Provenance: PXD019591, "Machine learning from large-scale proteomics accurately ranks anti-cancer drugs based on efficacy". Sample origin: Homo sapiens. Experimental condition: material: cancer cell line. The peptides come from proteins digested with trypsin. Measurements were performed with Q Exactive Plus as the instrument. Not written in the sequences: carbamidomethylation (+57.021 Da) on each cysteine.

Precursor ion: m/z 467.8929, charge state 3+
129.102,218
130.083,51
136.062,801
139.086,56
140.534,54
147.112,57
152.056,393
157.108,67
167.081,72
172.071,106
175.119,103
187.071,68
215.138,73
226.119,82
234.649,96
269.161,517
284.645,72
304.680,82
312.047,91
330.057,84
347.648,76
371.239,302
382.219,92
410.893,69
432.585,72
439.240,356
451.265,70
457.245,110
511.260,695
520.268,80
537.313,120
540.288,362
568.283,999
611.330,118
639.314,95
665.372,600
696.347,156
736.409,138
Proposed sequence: RGPAGEAGAS[Phospho]PPVR
Posterior probability: 99%
PTMs: phosphorylation on S10
Molecular formula: C55H93N20O21P
Monoisotopic mass: 1400.6562 Da
Bonds covered: 8 of 13
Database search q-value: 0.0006
Source protein: Beta-2-syntrophin (SNTB2, Q13425)
Residues: 101-114
Specificity: one end was not made by the enzyme
Residues the ladder does not order: R1-A4, A9-S10, P12-V13
Ions assigned:
ion	m/z
b6	568.283
y7-H3PO4	665.372
y5-H3PO4²⁺	269.161
a6	540.288
b5	439.240
y3	371.239
b8	696.347
y8-H3PO4	736.409
y5-H3PO4	537.313
y1	175.119
y4²⁺	234.649
b7	639.314
b4	382.219
y6-H3PO4²⁺	304.680
GPA internal	226.119
b6²⁺	284.645
y4-NH3	451.265
GE internal	187.071
y1-H2O	157.108